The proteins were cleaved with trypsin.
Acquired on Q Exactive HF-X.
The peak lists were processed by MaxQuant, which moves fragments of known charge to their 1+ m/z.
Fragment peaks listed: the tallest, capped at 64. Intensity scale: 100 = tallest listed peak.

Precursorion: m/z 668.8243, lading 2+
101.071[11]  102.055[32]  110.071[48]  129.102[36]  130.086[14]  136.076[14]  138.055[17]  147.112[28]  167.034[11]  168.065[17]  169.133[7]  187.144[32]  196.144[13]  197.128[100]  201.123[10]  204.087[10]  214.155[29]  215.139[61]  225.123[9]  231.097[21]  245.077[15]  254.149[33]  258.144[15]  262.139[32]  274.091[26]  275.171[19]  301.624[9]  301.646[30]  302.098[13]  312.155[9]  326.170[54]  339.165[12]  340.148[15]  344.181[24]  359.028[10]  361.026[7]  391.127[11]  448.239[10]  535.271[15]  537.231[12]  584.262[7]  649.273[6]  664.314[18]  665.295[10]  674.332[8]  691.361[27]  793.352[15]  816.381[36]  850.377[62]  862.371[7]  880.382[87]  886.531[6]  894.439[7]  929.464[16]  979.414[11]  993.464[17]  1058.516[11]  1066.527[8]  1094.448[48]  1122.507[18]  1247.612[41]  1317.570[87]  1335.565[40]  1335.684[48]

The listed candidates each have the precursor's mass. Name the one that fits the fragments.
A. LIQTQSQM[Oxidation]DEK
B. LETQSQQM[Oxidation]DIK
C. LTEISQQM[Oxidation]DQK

Answer: C

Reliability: 99%
Fragment assignments: 147.112: y1, 275.171: y2, 537.231: y4, 665.295: y5, 793.352: y6, 880.382: y7, 993.464: y8, 1122.507: y9, 215.139: b2, 344.181: b3, 129.102: y1-H2O, 130.086: y1-NH3, 258.144: y2-NH3, 816.381: y7-CH4SO, 862.371: y7-H2O, 929.464: y8-CH4SO, 197.128: b2-H2O, 326.170: b3-H2O, 187.144: a2, 391.127: int(QM[Oxidation]D), 101.071: imm Q, 102.055: imm E